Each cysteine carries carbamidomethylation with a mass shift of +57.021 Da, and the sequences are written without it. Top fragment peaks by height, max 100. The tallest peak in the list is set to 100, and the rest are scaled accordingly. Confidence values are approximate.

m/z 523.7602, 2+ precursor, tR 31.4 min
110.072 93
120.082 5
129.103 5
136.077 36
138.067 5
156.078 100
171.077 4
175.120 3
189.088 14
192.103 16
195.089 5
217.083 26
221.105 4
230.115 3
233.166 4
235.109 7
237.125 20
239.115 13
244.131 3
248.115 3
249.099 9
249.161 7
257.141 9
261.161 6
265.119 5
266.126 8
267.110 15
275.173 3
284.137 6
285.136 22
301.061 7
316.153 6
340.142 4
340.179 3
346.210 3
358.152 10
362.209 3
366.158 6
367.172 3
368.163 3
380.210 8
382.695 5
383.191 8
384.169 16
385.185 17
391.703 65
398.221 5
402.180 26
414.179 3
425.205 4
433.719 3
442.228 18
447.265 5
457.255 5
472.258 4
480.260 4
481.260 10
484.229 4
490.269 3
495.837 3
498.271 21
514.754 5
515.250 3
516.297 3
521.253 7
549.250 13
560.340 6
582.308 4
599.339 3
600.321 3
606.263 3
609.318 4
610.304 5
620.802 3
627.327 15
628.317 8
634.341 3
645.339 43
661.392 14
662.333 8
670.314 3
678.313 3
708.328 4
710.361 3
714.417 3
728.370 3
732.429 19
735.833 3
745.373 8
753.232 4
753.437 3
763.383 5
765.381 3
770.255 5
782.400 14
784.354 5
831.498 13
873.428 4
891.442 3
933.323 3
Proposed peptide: YTHFLTQH
Certainty: confident
Modified residues: none
Intensity explained: 69%
Protein match: Angiogenin (ANG, P03950)
Location: 30-37
Taxon: Homo sapiens
Order not shown by the fragments: none
Fragment matches: y1+ +H at 156.078; y2+ +Q at 284.137; y3+ +T at 385.185; y4+ +L at 498.271; y5+ +F at 645.339; y6+ +H at 782.400; y6++ at 391.703; y7++ +T at 442.228; b2+ +YT at 265.119; b3+ +H at 402.180; b4+ +F at 549.250; b5+ +L at 662.333; b6+ +T at 763.383; b7+ +Q at 891.442; y1-H2O+ at 138.067; y2-NH3+ at 267.110; y3-H2O+ at 367.172; y3-NH3+ at 368.163; y4-H2O+ at 480.260; y5-H2O+ at 627.327; y5-NH3+ at 628.317; y6-H2O++ at 382.695; y6-NH3++ at 383.191; b3-H2O+ at 384.169; b4-H2O++ at 266.126; b6-H2O+ at 745.373; b7-H2O+ at 873.428; a2+ at 237.125; a4+ at 521.253; a5+ at 634.341; precursor-H2O++ at 514.754; precursor-NH3++ at 515.250; int TH-H2O at 221.105; int TQ at 230.115; int FL-CO at 233.166; int TH at 239.115; int HF-CO at 257.141; int FL at 261.161; int HF at 285.136; int FLT at 362.209; int HFL at 398.221; int FLTQ at 490.269; immonium H at 110.072; immonium F at 120.082; immonium Y at 136.077

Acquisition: The origin of the sample is Homo sapiens. Precursors were fragmented using HCD.